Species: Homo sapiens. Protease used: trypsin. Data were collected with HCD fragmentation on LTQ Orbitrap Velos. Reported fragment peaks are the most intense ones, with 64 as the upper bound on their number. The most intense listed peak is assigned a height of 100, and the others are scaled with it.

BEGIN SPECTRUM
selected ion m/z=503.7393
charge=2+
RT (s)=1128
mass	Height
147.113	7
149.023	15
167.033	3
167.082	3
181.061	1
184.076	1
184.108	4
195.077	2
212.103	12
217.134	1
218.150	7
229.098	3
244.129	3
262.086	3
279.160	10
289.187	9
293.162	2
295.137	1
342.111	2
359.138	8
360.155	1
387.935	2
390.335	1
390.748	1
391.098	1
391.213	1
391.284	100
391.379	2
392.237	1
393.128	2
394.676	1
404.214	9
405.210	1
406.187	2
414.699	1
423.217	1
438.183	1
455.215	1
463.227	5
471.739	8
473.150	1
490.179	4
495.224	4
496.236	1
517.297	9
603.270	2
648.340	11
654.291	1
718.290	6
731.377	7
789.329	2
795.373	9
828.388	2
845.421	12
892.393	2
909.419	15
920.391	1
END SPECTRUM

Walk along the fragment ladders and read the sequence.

For the precursor at m/z 503.7393 in charge state 2+, the neutral mass is 1005.464 Da.

y series read C-terminus first; origin at water plus a proton (19.018):
y1 147.113: +128.095 = K
y2 218.150: +71.037 = A
y3 289.187: +71.037 = A
y4 404.214: +115.027 = D
y5 517.297: +113.083 = L/I
y6 648.340: +131.043 = M
y7 795.373: +147.033 = M(+15.99)
y8 909.419: +114.046 = N
Between the last y ion and the whole peptide (MH+): 97.05 = P

Stepping through the b ions from the N-terminus, beginning from a proton (1.007):
b2 212.103: +211.096 = a gap that could be N + P
b3 359.138: +147.035 = M(+15.99)
b4 490.179: +131.041 = M
b6 718.290: +228.111 = a gap that could be D + L/I, or E + V, or M + P
b7 789.329: +71.039 = A
Final b -> MH+ less water: 199.13 = a gap that could be A + K

PNM[+15.9949]MIDAAK, calculated mass 1005.462 Da, is the peptide that was matched. The masses do not tell L from I, so that choice is not read from the ladders.

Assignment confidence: firm
Fragment assignments: y1 147.113 | a2 184.108 | b2-17 195.077 | b2 212.103 | y2 218.150 | y3 289.187 | b3-17 342.111 | b3 359.138 | internal-NM[+15.9949]M 393.128 | y4 404.214 | y8^2 455.215 | precursor-64^2 471.739 | b4-17 473.150 | b4 490.179 | precursor-17^2 495.224 | y5 517.297 | y6 648.340 | b6-64 654.291 | b6 718.290 | y7-64 731.377 | b7 789.329 | y7 795.373 | y8-64 845.421 | y8-17 892.393 | y8 909.419